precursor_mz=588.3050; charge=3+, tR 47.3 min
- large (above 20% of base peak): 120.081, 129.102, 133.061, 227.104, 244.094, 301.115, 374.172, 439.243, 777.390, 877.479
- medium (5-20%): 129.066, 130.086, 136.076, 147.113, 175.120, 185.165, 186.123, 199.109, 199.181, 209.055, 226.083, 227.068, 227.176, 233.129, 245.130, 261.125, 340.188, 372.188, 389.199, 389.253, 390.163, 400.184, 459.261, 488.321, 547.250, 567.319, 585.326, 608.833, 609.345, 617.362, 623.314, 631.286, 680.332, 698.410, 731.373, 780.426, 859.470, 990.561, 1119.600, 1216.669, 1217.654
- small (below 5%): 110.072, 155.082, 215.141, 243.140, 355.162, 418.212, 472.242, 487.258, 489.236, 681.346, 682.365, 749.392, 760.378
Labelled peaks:
- 120.081: F immonium
- 129.102: y1-18
- 130.086: y1-17
- 136.076: Y immonium
- 147.113: y1
- 186.123: GK internal
- 199.109: PE-28 internal
- 226.083: b2-18
- 227.068: b2-17
- 227.104: PE internal
- 233.129: PY-28 internal
- 244.094: b2
- 245.130: FP internal
- 261.125: PY internal
- 301.115: b3
- 340.188: PEI internal
- 372.188: a4
- 374.172: FPE internal
- 389.253: y4
- 400.184: b4
- 439.243: y8(2+)
- 487.258: FPEI internal
- 488.321: y5
- 489.236: PYEV internal
- 547.250: b5
- 608.833: y11(2+)
- 617.362: y6
- 682.365: y12(2+)
- 780.426: y7
- 859.470: y8-18
- 877.479: y8
- 990.561: y9
- 1119.600: y10
- 1216.669: y11
Likeliest peptide: DQGVFPEIPYEVGGKK
Probability correct: 99%
Elemental formula: C81H123N19O25; Mass error: -0.3 ppm; Bond coverage: 12 of 15; Neutral mass: 1761.893 Da; Residues whose order the peaks leave open: D1-Q2, G13-K15

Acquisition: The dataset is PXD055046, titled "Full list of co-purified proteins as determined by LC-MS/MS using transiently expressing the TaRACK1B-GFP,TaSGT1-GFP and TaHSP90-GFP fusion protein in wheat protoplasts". Sample from Triticum aestivum. GFP-tagged wheat proteins TaRACK1B, TaSGT1 and TaHSP90 were transiently expressed in wheat protoplasts and immunoprecipitated to identify their co-purifying interacting proteins by LC-MS/MS. Each run holds the pull-down of one bait protein. The sample: material: protoplasts; genotype: transient expression of TaSGT1-GFP; treatment: bait TaSGT1-GFP; time: 16 h after transfection; extract: immunoprecipitation eluate. Proteolysis was carried out with trypsin. Method used for fragmentation: HCD.